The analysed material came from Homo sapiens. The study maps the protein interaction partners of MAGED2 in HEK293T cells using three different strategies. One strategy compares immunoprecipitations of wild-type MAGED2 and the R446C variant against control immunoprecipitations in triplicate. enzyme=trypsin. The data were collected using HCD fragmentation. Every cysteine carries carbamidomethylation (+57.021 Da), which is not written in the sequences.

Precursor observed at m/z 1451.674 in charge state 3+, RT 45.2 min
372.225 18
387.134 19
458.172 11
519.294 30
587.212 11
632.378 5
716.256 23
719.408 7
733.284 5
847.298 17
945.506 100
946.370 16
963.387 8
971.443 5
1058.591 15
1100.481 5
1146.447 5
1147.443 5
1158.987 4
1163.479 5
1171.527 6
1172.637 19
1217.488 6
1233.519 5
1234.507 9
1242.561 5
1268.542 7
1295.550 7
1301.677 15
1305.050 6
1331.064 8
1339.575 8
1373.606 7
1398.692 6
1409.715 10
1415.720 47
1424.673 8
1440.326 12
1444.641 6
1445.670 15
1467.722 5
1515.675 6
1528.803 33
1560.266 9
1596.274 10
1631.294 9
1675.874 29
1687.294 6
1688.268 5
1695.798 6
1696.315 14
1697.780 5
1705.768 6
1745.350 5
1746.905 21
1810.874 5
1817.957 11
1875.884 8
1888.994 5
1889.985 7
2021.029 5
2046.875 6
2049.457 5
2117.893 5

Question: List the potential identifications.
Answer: QQM(ox)AEEMVEAAGEDERELAAEMAAAFLNENLPESIFGAPK, 99%

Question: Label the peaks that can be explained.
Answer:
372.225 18 y4
387.134 19 b3-NH3
458.172 11 b4-NH3
519.294 30 y5
587.212 11 b5-NH3
632.378 5 y6
716.256 23 b6-NH3
719.408 7 y7
733.284 5 b6
847.298 17 b7-NH3
945.506 100 y9
946.370 16 b8-NH3
963.387 8 b8
971.443 5 unknown
1058.591 15 y10
1100.481 5 unknown
1146.447 5 b10-NH3
1147.443 5 b10-NH3 iso1
1158.987 4 b21-NH3++
1163.479 5 b10
1171.527 6 unknown
1172.637 19 y11
1217.488 6 b11-NH3
1233.519 5 unknown
1234.507 9 b11
1242.561 5 unknown
1268.542 7 b23++
1295.550 7 b24-NH3++
1301.677 15 y12
1305.050 6 unknown
1331.064 8 b25-NH3++
1339.575 8 b25++
1373.606 7 unknown
1398.692 6 y13-NH3
1409.715 10 y26++
1415.720 47 y13
1424.673 8 unknown
1440.326 12 unknown
1444.641 6 unknown
1445.670 15 prec-H2O+++
1467.722 5 unknown
1515.675 6 unknown
1528.803 33 y14
1560.266 9 y29++
1596.274 10 unknown
1631.294 9 y31++
1675.874 29 y15
1687.294 6 y32-NH3++
1688.268 5 unknown
1695.798 6 unknown
1696.315 14 unknown
1697.780 5 unknown
1705.768 6 unknown
1745.350 5 y33++
1746.905 21 y16
1810.874 5 y34++
1817.957 11 y17
1875.884 8 unknown
1888.994 5 y18
1889.985 7 y18 iso1
2021.029 5 unknown
2046.875 6 unknown
2049.457 5 unknown
2117.893 5 unknown

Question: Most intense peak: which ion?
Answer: m/z 945.506 is assigned as y9, that is, the last 9 residues (PESIFGAPK), charge 1+.

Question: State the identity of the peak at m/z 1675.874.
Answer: m/z 1675.874 is identified as y15, representing the last 15 residues (FLNENLPESIFGAPK), charge 1+.